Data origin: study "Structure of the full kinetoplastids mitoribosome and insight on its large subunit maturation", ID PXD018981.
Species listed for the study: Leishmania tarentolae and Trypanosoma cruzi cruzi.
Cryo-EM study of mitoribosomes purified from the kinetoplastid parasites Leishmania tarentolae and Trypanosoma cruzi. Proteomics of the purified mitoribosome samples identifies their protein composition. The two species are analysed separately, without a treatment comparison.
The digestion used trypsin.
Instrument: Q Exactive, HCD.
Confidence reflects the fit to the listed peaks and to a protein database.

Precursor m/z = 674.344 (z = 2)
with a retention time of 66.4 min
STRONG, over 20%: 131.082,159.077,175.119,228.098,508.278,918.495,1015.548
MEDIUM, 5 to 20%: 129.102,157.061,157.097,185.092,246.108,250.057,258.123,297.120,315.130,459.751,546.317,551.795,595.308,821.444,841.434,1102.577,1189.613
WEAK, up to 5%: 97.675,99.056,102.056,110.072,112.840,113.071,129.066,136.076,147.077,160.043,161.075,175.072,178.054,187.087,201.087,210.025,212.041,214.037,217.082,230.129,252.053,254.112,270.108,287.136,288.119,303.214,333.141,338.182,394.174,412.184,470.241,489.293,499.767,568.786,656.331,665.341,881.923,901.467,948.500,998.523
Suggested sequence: SASSPPFQGWKR
Confidence: high
Elemental formula: C61H90N18O17; Calculated mass: 1346.6731 Da; Bonds covered: 9 of 11; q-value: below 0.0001; Species: Leishmania tarentolae; Order taken from the database: S1-A2, F7-Q8
Matched peaks:
131.08	a2
147.08	int. SS-28
157.06	int. SS-18
157.10	int. SP-28
159.08	b2
175.07	int. SS
175.12	y1
185.09	int. SP
228.10	b3-18
246.11	b3
303.21	y2
315.13	b4-18
333.14	b4
412.18	b5-18
459.75	y7^2
470.24	int. PPFQ
489.29	y3
499.77	y8-17^2
508.28	y8^2
546.32	y4
551.80	y9^2
595.31	y10^2
665.34	parent-18^2
821.44	y6
901.47	y7-17
918.50	y7
998.52	y8-17
1015.55	y8
1102.58	y9
1189.61	y10